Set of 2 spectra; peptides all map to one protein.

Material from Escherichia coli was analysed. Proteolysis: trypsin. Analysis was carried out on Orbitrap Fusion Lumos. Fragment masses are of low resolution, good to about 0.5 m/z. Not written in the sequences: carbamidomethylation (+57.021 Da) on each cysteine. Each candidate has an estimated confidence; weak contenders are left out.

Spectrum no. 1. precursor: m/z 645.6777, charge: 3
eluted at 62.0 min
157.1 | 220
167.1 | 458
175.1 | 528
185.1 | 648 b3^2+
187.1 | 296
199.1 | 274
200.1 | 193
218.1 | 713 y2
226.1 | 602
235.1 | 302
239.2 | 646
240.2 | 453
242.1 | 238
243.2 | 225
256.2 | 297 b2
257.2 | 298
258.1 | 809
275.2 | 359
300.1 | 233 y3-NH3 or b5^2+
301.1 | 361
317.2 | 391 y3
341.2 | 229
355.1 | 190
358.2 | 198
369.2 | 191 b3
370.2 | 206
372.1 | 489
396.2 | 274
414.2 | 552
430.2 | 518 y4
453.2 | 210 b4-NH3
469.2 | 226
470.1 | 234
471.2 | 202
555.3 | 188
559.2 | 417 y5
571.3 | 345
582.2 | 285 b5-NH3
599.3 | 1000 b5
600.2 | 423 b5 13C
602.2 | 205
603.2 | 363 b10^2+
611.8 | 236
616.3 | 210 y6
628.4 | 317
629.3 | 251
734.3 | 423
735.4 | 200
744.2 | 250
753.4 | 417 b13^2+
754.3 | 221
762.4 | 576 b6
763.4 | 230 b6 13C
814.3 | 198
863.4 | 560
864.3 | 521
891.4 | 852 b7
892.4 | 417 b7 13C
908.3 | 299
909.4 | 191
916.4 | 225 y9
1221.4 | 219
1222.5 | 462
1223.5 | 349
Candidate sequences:
* VRITEYEKDANGELVAK (almost certain)

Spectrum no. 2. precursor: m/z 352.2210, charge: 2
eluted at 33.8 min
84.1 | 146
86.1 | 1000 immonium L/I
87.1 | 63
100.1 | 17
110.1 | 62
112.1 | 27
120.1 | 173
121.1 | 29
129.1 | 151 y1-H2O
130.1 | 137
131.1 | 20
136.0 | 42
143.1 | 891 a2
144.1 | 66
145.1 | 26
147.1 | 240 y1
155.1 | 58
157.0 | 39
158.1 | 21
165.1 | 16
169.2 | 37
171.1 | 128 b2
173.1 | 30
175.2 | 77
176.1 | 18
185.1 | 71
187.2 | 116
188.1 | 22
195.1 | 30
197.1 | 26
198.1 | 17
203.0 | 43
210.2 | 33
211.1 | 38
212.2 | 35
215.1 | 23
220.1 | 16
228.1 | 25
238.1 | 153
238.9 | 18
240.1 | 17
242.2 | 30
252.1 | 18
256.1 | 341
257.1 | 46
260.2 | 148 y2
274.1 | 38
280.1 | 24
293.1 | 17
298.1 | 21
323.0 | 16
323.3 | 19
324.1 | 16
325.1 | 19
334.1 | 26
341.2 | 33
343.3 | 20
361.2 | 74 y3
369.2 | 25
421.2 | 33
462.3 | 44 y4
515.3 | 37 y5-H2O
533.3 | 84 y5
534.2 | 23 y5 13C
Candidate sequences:
* GLATTIK (almost certain)

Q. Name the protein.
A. DNA-directed RNA polymerase subunit beta' (rpoC, P0A8T8).

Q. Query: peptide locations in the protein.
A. GLATTIK (389-395), VRITEYEKDANGELVAK (550-566).

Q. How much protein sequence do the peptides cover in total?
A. In residues: 24 of 1407, or 2%.